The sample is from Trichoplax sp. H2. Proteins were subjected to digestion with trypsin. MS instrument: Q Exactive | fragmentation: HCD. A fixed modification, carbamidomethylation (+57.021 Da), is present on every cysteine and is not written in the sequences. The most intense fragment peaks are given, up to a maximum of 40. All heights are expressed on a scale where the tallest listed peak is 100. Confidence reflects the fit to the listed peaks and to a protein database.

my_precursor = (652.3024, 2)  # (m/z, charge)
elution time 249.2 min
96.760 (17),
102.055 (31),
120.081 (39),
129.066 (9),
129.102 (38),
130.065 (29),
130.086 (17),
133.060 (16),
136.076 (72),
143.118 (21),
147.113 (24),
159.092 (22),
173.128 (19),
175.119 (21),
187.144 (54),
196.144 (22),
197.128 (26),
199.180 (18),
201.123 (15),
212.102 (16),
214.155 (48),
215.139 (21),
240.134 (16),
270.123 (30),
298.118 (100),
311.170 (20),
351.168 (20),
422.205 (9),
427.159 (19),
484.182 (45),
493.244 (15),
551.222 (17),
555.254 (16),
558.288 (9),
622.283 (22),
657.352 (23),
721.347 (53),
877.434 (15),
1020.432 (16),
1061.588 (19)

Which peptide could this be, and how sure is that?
{"[-17.0265]-QWEGVVEAAGM[+15.9949]K": "secure"}

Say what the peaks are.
{"imm E": 102.055, "y1-18": 129.102, "y1-17": 130.086, "y1": 147.113, "imm W": 159.092, "a2": 270.123, "b2": 298.118, "y3": 351.168, "y4": 422.205, "b3": 427.159, "b4": 484.182, "y5": 493.244, "y6-64": 558.288, "y6": 622.283, "y7-64": 657.352, "y7": 721.347, "y9": 877.434}